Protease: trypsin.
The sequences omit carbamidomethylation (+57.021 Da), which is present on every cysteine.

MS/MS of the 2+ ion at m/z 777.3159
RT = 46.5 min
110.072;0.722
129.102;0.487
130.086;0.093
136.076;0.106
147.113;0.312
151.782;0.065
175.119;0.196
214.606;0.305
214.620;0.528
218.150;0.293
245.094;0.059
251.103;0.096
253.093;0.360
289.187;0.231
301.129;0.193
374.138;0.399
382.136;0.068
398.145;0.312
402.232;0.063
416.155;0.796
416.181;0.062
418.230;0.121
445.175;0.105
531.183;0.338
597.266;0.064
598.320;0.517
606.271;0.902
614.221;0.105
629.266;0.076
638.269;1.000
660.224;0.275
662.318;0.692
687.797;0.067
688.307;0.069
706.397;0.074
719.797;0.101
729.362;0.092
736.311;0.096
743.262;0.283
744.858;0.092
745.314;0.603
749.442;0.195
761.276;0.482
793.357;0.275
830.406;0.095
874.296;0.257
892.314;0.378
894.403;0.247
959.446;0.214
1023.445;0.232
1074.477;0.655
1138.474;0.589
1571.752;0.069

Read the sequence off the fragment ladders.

The uncharged mass of the precursor at m/z 777.3159 (2+) is 1552.617 Da.

We read the y series from the C-terminus, starting from water plus a proton (19.018):
y1 147.113: +128.095 = K
y2 218.150: +71.037 = A
y3 289.187: +71.037 = A
y4 418.230: +129.043 = E
y6 662.318: +244.088 = a gap that may be D + E, or M(+15.99) + P (this step gives no order)
y7 793.357: +131.039 = M
y8 894.403: +101.046 = T
y9 1023.445: +129.042 = E
y10 1138.474: +115.029 = D
Final y -> MH+: 415.15 = unidentified residues

b ions in order from the N-terminus, measured from a proton (1.007):
b? 416.155: +415.148 = unidentified residues
b? 531.183: +115.028 = D
b? 660.224: +129.041 = E
b? 761.276: +101.052 = T
b? 892.314: +131.038 = M

Combined: <gap 415.148>DETM<gap 244.088>EAAK. These steps give only the mass of each gap.

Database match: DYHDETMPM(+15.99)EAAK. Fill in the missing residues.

415.148: DYH, 415.149 by calculation
244.088: PM(+15.99), 244.088 by calculation
The peptide's calculated mass is 1552.617 Da.

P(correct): 99%
Marked peaks: 110.072 -> Imm-H, 129.102 -> y1-H2O, 130.086 -> y1-NH3, 136.076 -> Imm-Y, 147.113 -> y1, 218.150 -> y2, 245.094 -> internal PM(+15.99), 251.103 -> a2, 253.093 -> internal HD, 289.187 -> y3, 301.129 -> internal YH, 374.138 -> internal PM(+15.99)E, 382.136 -> internal HDE, 398.145 -> b3-H2O, 416.155 -> b3, 418.230 -> y4, 445.175 -> internal PM(+15.99)EA, 531.183 -> b4, 598.320 -> y6-CH4SO, 606.271 -> y11-CH4SO++, 629.266 -> y11-H2O++, 638.269 -> y11++, 660.224 -> b5, 662.318 -> y6, 719.797 -> y12++, 729.362 -> y7-CH4SO, 743.262 -> b6-H2O, 745.314 -> precursor-CH4SO++, 761.276 -> b6, 793.357 -> y7, 830.406 -> y8-CH4SO, 874.296 -> b7-H2O, 892.314 -> b7, 894.403 -> y8, 959.446 -> y9-CH4SO, 1023.445 -> y9, 1074.477 -> y10-CH4SO, 1138.474 -> y10